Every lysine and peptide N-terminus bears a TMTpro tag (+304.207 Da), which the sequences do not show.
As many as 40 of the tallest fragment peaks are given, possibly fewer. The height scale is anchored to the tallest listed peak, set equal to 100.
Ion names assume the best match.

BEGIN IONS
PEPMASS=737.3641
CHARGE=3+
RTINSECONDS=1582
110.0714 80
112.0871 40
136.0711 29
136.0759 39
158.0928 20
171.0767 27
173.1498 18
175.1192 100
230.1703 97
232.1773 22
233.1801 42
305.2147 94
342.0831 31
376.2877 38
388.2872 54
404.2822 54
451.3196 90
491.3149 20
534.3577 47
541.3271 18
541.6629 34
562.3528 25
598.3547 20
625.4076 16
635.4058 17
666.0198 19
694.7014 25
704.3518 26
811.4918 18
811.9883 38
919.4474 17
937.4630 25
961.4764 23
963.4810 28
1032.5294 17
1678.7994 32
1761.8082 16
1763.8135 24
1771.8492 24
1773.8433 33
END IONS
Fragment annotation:
  112.0871 immonium R-NH3
  158.0928 y1-NH3
  175.1192 y1
  305.2147 whole tag
  376.2877 a1
  404.2822 b1
  491.3149 b2
  534.3577 a3
  562.3528 b3
  919.4474 b6-H2O
  937.4630 b6
Peptide call: VSAMEDEM(ox)NEM(ox)KR (85%) or VSAM(ox)EDEM(ox)NEMKR (5%)
The doubt is over which residue is modified.
Monoisotopic mass: 2209.0674 Da | Mass error: +1.4 ppm | Matched intensity: 34% | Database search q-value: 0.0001 | Organism: Homo sapiens | Order not fixed by the main ion series: M4-D6, E7-K12

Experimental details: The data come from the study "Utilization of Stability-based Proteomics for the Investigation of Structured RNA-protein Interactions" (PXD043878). The sample material stems from Homo sapiens. Conditions of this sample: strain: LNCaP; material: nuclear lysate. Proteolysis: trypsin. Measured on Orbitrap Exploris 480 (HCD).